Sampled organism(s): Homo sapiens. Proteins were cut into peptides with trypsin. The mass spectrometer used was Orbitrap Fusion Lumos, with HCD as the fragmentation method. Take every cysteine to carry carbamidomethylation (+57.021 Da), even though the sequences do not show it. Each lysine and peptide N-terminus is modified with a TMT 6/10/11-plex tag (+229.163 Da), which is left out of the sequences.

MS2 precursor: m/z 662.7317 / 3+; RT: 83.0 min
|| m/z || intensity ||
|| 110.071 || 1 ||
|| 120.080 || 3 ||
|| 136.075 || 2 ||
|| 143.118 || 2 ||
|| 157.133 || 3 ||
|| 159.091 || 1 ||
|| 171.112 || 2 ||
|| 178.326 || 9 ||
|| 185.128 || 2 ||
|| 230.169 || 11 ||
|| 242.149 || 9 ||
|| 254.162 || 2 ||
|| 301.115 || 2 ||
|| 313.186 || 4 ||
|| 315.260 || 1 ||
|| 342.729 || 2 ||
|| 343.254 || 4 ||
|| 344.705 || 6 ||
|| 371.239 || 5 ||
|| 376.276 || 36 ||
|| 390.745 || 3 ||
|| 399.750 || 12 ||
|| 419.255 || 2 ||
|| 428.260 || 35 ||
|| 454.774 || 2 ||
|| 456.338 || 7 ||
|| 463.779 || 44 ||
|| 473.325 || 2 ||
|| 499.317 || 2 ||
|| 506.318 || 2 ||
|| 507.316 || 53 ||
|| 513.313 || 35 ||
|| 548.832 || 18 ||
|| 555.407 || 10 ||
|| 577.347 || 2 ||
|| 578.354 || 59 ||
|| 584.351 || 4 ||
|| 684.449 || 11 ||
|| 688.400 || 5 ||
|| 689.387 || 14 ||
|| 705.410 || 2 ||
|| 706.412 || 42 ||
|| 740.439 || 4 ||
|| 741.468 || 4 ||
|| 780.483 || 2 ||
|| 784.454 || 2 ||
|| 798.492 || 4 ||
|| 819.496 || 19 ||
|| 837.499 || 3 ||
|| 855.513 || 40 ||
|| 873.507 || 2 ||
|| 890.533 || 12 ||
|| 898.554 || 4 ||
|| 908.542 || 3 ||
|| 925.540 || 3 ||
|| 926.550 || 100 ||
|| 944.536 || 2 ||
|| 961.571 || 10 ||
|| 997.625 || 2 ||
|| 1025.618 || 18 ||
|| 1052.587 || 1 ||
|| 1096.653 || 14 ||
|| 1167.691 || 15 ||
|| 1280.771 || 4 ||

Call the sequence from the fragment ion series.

For precursor m/z 662.7317 and charge 3+: neutral mass 1985.173 Da.

y ions: C-terminus first, starting mass water plus a proton (19.018):
y1 376.276: +357.258 = K(+229.16)
y2 507.316: +131.040 = M
y3 578.354: +71.038 = A
y4 706.412: +128.058 = Q
y5 819.496: +113.084 = L/I
y6 890.533: +71.037 = A
y7 961.571: +71.038 = A
Intact peptide (MH+) less the final y ion: 1024.61 = a gap (residues unknown)

b series, reading in from the N-terminus, initial value a proton (1.007):
b1 343.254: +342.247 = L/I with the terminal +229.16
b2 456.338: +113.084 = L/I
b3 555.407: +99.069 = V
b4 684.449: +129.042 = E
b5 741.468: +57.019 = G
b6 798.492: +57.024 = G
b7 855.513: +57.021 = G
b8 926.550: +71.037 = A
b9 1025.618: +99.068 = V
b10 1096.653: +71.035 = A
b11 1167.691: +71.038 = A
b12 1280.771: +113.080 = L/I

The peptide comes out as IIVEGGGAVAALQAMK, calculated mass 1985.175 Da. These steps cannot tell L from I.

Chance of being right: 0.99
Marked peaks: {"376.276": "y1", "507.316": "y2", "254.162": "y2 2+", "578.354": "y3", "706.412": "y4", "819.496": "y5", "890.533": "y6", "961.571": "y7", "343.254": "b1", "456.338": "b2", "555.407": "b3", "684.449": "b4", "741.468": "b5", "798.492": "b6", "855.513": "b7", "926.550": "b8", "1025.618": "b9", "1096.653": "b10", "1167.691": "b11", "1280.771": "b12", "688.400": "y4-H2O", "689.387": "y4-NH3", "873.507": "y6-NH3", "944.536": "y7-NH3", "780.483": "b6-H2O", "837.499": "b7-H2O", "908.542": "b8-H2O", "315.260": "a1", "898.554": "a8", "997.625": "a9", "143.118": "AV-CO internal", "157.133": "AL-CO internal", "171.112": "AV internal", "185.128": "AL internal", "242.149": "LQ internal", "301.115": "EGGG internal", "313.186": "ALQ internal", "230.169": "whole tag"}